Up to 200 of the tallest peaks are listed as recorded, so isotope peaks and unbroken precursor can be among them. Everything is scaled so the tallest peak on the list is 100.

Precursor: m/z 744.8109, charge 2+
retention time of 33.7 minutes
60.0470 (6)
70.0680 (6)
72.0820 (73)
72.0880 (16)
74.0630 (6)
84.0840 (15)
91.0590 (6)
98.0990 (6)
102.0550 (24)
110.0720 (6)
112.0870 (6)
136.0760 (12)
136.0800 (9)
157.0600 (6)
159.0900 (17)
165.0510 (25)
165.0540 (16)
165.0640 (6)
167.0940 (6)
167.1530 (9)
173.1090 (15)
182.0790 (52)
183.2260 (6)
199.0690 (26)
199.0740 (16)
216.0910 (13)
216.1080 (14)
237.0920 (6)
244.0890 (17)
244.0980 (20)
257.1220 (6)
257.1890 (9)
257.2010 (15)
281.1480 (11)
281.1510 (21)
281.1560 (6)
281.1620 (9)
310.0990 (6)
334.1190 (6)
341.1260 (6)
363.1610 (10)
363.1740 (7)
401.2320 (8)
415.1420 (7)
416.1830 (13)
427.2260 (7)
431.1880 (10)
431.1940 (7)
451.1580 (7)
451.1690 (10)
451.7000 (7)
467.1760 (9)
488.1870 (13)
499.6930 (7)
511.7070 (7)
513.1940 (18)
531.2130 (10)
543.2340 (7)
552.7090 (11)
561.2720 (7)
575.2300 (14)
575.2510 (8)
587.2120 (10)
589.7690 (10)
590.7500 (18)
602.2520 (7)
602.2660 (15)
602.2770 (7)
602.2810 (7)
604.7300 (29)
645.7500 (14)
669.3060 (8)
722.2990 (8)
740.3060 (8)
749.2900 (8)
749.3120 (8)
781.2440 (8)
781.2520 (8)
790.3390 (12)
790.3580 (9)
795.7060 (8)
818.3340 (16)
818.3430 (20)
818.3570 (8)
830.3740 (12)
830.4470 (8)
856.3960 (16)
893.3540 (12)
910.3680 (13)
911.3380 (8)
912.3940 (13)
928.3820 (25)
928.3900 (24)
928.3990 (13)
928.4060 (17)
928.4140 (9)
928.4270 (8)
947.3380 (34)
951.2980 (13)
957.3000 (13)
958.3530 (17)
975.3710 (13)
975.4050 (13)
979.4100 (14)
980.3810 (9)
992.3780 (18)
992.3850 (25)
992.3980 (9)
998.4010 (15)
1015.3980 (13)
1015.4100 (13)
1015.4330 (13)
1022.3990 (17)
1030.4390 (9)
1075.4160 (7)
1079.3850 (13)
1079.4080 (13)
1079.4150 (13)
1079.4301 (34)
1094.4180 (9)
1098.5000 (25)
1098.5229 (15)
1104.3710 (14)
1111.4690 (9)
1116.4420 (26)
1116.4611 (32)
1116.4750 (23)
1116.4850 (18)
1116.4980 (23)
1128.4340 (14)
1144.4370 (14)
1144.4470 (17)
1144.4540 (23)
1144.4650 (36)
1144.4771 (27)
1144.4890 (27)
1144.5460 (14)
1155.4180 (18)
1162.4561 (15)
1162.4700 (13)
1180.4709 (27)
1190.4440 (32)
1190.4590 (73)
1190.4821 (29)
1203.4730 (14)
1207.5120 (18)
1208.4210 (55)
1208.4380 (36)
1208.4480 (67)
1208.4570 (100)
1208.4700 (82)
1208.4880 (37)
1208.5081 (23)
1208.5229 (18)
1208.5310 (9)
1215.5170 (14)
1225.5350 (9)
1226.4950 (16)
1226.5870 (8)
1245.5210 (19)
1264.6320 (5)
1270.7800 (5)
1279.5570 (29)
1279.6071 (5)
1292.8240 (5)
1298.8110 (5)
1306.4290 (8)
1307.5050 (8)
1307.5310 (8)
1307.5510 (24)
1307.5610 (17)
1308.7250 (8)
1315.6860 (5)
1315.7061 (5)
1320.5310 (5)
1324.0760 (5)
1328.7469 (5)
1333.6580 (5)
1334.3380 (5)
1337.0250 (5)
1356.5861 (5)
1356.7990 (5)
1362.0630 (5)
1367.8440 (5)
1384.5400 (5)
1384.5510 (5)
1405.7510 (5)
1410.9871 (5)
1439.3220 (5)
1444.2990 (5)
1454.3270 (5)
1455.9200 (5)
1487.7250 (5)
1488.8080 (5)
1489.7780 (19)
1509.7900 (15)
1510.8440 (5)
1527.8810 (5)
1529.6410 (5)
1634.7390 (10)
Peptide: NEM[Oxidation]WRSGDSEVY, 0.99
PTMs: oxidation on M3 | Elemental formula: C62H89N17O24S | Precursor error: +5.7 ppm | Cleavages seen: 7 of 11 | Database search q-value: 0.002 | Protein: Single-stranded DNA-binding protein, mitochondrial (SSBP1, Q04837) | Position in protein: 62-73 | Species: Homo sapiens | Neutral mass: 1487.607 Da | Residues the ladder does not order: N1-E2, R5-D8
Fragment assignments: 182.0790: y1 | 281.1510: y2 | 912.3940: y8 | 1098.5000: y9 | 1245.5210: y10 | 244.0890: b2 | 992.3850: b8 | 1079.4150: b9 | 1208.4700: b10 | 604.7300: b10^2 | 1307.5510: b11 | 669.3060: b5-64 | 928.3900: b8-64 | 975.3710: b8-17 | 488.1870: b8-17^2 | 531.2130: b9-18^2 | 1144.4650: b10-64 | 1190.4590: b10-18 | 645.7500: b11-17^2 | 1180.4709: a10 | 72.0820: V immonium | 102.0550: E immonium | 112.0870: R-17 immonium | 136.0760: Y immonium | 159.0900: W immonium

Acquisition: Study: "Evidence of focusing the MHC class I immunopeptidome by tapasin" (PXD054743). Source species: Homo sapiens. Sample conditions: strain: LCL 721.220; material: B-lymphoblast cell line; genotype: HLA-B*44:02 with tapasin; extract: MHC class I immunoaffinity purified peptides, acid eluted; fraction: 5. The analysis was done without digesting the sample with a protease. Spectra from TripleTOF 5600.